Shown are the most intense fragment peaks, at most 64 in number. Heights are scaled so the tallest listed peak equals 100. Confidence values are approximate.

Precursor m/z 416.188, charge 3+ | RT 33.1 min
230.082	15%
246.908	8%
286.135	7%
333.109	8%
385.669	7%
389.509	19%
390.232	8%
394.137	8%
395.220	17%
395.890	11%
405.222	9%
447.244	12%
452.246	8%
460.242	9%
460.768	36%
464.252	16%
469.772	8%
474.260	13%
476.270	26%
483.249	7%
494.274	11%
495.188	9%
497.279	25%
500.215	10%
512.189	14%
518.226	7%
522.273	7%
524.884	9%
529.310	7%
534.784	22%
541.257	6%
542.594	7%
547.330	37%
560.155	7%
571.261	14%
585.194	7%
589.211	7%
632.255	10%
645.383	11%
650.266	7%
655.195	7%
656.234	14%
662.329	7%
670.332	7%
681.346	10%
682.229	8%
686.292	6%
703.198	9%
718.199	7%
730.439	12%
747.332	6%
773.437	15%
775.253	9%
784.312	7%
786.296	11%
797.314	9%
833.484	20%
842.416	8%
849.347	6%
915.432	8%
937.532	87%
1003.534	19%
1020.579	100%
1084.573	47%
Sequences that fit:
1) TPAQYDASELK plus an aluminium ion in place of three protons (+23.958 Da), site not determined - 0.40
Measured neutral mass: 1245.542 Da
Labelled peaks: y5 2+ 286.135 | y5 571.261 | y6 686.292 | b7 747.332 | y7 849.347

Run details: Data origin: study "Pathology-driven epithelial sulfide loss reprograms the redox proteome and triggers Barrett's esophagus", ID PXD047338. Species: Homo sapiens. Conditions of this sample: material: esophageal biopsy. Peptides were produced with trypsin as the protease. Instrument used: timsTOF Pro 2.